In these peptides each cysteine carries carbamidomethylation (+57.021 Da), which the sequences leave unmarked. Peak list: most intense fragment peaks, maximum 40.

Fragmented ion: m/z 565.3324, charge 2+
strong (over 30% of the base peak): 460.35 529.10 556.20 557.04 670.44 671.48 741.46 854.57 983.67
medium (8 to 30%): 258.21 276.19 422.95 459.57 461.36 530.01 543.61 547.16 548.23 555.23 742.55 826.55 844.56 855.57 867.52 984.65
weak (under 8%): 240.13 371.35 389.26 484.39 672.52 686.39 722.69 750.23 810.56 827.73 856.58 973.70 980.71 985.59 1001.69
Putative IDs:
  RLTLADALEK	0.99
Modifications: none
Precursor error: -0.0 ppm
Intensity explained: 64%
Observed mass: 1128.650 Da
Order taken from the database: L2-L4, A5-D6
Explained peaks: y2-H2O = 258.21 | y2 = 276.19 | y3 = 389.26 | y4 = 460.35 | y4 13C = 461.36 | b4 = 484.39 | prec-H2O++ = 556.20 | b6 = 670.44 | b6 13C = 671.48 | b7 = 741.46 | b7 13C = 742.55 | a8 = 826.55 | b8 = 854.57 | b8 13C = 855.57 | y9 = 973.70 | b9 = 983.67 | b9 13C = 984.65

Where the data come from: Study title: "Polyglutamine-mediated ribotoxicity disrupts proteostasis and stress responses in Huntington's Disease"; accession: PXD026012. The study covers Homo sapiens and Mus musculus. The sample: method: CID, ion trap MS/MS peak list (MaxQuant). The protein sample was treated with trypsin for digestion. The fragment scans are low resolution (about ±0.5 m/z).